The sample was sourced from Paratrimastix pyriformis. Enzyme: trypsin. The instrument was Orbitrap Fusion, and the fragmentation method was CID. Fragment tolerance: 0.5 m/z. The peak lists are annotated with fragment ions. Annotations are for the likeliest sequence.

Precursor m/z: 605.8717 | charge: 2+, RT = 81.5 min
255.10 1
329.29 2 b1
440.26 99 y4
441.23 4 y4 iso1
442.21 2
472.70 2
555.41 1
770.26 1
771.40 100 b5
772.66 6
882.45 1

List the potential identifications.
1. (+229.16)-VILTDPAPR (high)

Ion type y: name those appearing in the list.
y4.

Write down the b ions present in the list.
b1 and b5.